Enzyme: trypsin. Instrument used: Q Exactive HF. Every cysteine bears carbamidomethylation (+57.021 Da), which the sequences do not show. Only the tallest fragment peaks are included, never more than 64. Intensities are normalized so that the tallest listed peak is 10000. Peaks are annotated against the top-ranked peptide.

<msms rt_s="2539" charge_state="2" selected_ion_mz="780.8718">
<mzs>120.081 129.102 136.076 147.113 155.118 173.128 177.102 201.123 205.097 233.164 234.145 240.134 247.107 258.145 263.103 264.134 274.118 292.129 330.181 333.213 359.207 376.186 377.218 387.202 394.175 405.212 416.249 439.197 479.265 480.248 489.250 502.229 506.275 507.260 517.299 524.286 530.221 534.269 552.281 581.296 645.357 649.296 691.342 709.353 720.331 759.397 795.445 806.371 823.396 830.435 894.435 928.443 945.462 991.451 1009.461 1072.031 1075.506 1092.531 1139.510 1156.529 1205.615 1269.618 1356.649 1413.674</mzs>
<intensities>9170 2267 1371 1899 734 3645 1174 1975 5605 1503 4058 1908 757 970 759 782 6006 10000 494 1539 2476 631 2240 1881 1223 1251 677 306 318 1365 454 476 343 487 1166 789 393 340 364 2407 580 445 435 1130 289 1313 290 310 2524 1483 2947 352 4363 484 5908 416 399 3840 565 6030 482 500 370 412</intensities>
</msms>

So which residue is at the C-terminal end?
Lysine, K.

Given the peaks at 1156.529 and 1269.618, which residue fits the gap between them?
The step is 113.089; leucine or isoleucine (L/I) has residue mass 113.084 and matches it.

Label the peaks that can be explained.
* 292.129 = b3+
* 120.081 = Imm-F
* 1156.529 = y10+
* 274.118 = b3-H2O+
* 1009.461 = y9+
* 205.097 = b2+
* 945.462 = y9-CH4SO+
* 234.145 = y2+
* 1092.531 = y10-CH4SO+
* 173.128 = int. SL-CO
* 894.435 = y8+
* 823.396 = y7+
* 581.296 = y5+
* 129.102 = y1-H2O+
* 377.218 = a4+
* 201.123 = int. SL
* 240.134 = int. GSL-H2O
* 147.113 = y1+
* 387.202 = b4-H2O+
* 333.213 = y3+
* 830.435 = y8-CH4SO+
* 480.248 = y4+
* 759.397 = y7-CH4SO+
* 405.212 = b4+
* 177.102 = a2+
* 517.299 = y5-CH4SO+
* 709.353 = y6+
* 258.145 = int. GSL
* 524.286 = a5+
* 264.134 = a3+
* 263.103 = int. FD
* 416.249 = y4-CH4SO+
* 376.186 = int. LFD
* 645.357 = y6-CH4SO+
* 1139.510 = y10-NH3+
* 1269.618 = y11+
* 991.451 = y9-H2O+
* 1205.615 = y11-CH4SO+
* 649.296 = b6-H2O+
* 691.342 = y6-H2O+
* 1413.674 = y13+
* 1356.649 = y12+
* 552.281 = b5+
* 534.269 = b5-H2O+
* 806.371 = y7-NH3+
* 720.331 = b7-H2O+

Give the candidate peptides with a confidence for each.
FGSLFDANQTM[+15.9949]VSK
Estimated confidence: firm

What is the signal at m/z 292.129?
That peak, m/z 292.129, is b3+: the first 3 residues (FGS), charge 1+.

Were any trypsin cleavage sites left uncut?
Zero.